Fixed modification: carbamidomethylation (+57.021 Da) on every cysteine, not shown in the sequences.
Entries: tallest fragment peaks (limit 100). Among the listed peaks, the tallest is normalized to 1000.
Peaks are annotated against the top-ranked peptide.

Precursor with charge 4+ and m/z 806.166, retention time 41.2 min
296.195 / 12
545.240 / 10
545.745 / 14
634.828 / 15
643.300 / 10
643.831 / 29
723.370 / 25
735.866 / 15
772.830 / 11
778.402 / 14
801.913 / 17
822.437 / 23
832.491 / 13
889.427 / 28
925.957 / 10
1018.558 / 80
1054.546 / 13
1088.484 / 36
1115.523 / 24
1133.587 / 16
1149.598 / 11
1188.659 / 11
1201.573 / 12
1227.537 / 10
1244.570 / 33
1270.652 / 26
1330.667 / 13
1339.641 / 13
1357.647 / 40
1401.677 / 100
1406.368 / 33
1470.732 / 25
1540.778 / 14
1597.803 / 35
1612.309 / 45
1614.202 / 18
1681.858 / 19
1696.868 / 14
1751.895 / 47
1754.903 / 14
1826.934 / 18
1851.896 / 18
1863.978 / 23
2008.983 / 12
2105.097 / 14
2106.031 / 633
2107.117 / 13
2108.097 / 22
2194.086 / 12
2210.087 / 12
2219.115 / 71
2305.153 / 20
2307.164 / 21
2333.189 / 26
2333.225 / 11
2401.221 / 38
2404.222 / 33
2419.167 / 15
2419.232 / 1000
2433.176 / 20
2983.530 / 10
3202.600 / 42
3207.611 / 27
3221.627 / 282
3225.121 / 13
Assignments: 832.491 is y(7) | 1188.659 is y(10) | 1751.895 is y(15) | 2107.117 is y(18) | 2333.189 is y(20) | 778.402 is y(20)³⁺ | 2983.530 is y(26) | 889.427 is b(8) | 1115.523 is b(10) | 1244.570 is b(11) | 1357.647 is b(12) | 1470.732 is b(13) | 735.866 is b(13)²⁺ | 2219.115 is y(19)-NH3 | 1227.537 is b(11)-NH3 | 1339.641 is b(12)-H2O | 801.913 is precursor-NH3⁴⁺ | 3221.627 is precursor
Best hit: HTHKVDGNPEEILAQNSYNELSQLQTKK (prob. 90%)
Elemental formula: C138H221N41O48; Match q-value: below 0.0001; Source protein: RHS repeat-associated core domain-containing protein (D1632_15395, A0A3M7L9P9); Measured neutral mass: 3220.635 Da; Residues whose order the peaks leave open: H1-T2, H3-N8, P9-E10, A14-Y18, N19-L21, S22-K28

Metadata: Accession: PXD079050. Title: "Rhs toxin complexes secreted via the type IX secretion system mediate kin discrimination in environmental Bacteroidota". Source organism: Chryseobacterium nematophagum. Experimental condition: material: culture supernatant (secreted proteins); genotype: wild type; time: overnight culture; extract: TCA precipitation. Protein digestion was performed with trypsin. Instrument used: timsTOF HT.